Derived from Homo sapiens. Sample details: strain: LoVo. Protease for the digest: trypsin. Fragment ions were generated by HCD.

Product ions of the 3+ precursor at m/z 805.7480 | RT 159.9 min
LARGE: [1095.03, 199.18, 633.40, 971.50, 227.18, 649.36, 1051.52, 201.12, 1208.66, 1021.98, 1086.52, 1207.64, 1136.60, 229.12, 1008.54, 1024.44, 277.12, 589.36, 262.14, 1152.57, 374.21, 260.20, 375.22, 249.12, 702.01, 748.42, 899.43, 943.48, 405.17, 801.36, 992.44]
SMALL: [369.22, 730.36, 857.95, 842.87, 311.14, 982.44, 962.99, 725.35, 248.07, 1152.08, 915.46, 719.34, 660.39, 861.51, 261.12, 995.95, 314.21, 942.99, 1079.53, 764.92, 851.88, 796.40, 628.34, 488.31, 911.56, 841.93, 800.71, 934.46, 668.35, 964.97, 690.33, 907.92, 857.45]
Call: LLSC[+57.0215]GGNWYRPLNSHATLLDK
How sure: very strong, 99%
Next best: nothing close
Modified residues: carbamidomethylation on C4
Precursor error: +2.3 ppm
Intensity explained: 54%
Protein match: Midasin (MDN1, Q9NU22)
Taxon: Homo sapiens
Neutral mass: 2414.222 Da
Stretches of unproven order: G6-N7, W8-R10, P11-H15, D20-K21
What each peak is:
| m/z | ion |
|---|---|
| 262.14 | y(2) |
| 375.22 | y(3) |
| 488.31 | y(4) |
| 589.36 | y(5) |
| 660.39 | y(6) |
| 1208.66 | y(11) |
| 857.45 | y(14)(2+) |
| 942.99 | y(16)(2+) |
| 971.50 | y(17)(2+) |
| 1051.52 | y(18)(2+) |
| 1095.03 | y(19)(2+) |
| 730.36 | y(19)(3+) |
| 227.18 | b(2) |
| 314.21 | b(3) |
| 934.46 | y(16)-NH3(2+) |
| 962.99 | y(17)-NH3(2+) |
| 1086.52 | y(19)-NH3(2+) |
| 199.18 | a(2) |
| 201.12 | internal LS |
| 229.12 | internal LD |
| 248.07 | internal SC[+57.0215] |
| 857.95 | y(14)(2+) 13C |
| 943.48 | y(16)(2+) 13C |